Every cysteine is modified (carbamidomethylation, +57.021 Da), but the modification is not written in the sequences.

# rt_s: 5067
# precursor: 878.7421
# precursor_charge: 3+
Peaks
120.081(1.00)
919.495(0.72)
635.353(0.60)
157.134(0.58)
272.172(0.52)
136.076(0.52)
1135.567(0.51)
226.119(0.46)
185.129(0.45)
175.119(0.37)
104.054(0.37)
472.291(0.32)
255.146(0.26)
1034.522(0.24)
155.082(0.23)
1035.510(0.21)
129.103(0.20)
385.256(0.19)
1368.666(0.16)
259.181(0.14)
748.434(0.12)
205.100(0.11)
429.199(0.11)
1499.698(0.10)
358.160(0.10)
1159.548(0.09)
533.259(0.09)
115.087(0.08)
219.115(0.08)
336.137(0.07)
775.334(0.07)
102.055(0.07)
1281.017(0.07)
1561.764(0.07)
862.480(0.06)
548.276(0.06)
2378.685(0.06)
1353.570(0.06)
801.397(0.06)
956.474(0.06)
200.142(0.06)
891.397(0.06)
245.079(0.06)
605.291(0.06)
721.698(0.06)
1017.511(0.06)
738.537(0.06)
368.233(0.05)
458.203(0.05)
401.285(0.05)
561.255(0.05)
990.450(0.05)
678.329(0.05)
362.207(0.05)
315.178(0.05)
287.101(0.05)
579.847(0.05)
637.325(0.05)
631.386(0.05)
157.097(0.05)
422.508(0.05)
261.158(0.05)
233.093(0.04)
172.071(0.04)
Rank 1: ALEDFPGAMGFMTMTDGNIYSLPR
Probability: 99%
Modifications: none | Formula: C116H176N28O36S3 | Monoisotopic mass: 2633.1964 Da
Fragment assignments:
| m/z | ion |
|---|---|
| 102.06 | immonium E |
| 104.05 | immonium M |
| 120.08 | immonium F |
| 136.08 | immonium Y |
| 155.08 | int(PG) |
| 157.13 | a2 |
| 172.07 | int(GN) |
| 175.12 | y1 |
| 185.13 | b2 |
| 205.10 | int(GF) |
| 226.12 | int(PGA) |
| 245.08 | int(ED) |
| 255.15 | y2-NH3 |
| 272.17 | y2 |
| 287.10 | int(DGN) |
| 336.14 | int(MGF) |
| 358.16 | int(LED) |
| 368.23 | y3-NH3 |
| 385.26 | y3 |
| 429.20 | b4 |
| 472.29 | y4 |
| 635.35 | y5 |
| 748.43 | y6 |
| 862.48 | y7 |
| 919.50 | y8 |
| 1017.51 | y9-NH3 |
| 1034.52 | y9 |
| 1135.57 | y10 |

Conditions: Sample details: material: cell pellet. Digest: trypsin. Recorded on Q Exactive.